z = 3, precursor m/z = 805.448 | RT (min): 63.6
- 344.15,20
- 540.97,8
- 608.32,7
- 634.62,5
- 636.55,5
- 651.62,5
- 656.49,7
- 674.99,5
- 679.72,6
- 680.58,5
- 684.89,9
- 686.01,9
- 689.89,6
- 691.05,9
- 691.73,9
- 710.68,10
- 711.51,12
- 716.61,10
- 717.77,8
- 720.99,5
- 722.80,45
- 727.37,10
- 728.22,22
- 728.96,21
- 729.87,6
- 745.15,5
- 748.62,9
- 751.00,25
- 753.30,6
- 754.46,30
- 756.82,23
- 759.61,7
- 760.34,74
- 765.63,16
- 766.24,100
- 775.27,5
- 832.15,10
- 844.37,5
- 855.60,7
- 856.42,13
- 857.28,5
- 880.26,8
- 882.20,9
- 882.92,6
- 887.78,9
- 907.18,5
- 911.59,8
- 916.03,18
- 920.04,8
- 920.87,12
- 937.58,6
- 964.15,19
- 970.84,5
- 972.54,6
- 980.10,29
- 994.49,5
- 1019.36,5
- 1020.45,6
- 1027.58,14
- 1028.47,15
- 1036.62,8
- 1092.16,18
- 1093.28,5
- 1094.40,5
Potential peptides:
#1 DLDIKAAKPKPENKLTYQQLT	99%
Modifications: none
Chemical formula: C108H180N28O34
Backbone bonds with an ion: 9 of 20
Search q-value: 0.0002
Protein match: Enolase 1-1 (eno101, P40370)
Position in protein: 259-279
Precursor neutral mass: 2413.322 Da
Order not fixed by the main ion series: D1-D3, I4-A6, P9-K10, P11-N13, K14-L15, Y17-Q19, L20-T21
Marked peaks:
y6 753.30
y8 994.49
y14^2 844.37
y15^2 880.26
b3 344.15
b6 656.49
b7 727.37
b8 855.60
b10^2 540.97
b16^2 882.20
b19^3 728.22
b14-H2O^2 or b20^3 766.24

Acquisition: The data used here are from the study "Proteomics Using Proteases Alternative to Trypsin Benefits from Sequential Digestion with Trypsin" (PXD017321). organism=Schizosaccharomyces pombe OY26. The sample: strain: oy26; material: whole cell lysate; extract: in-gel digest with AspN. enzyme=Asp-N. Setup: LTQ Orbitrap Elite, CID. Low-resolution MS/MS; allow 0.5 m/z on fragment masses.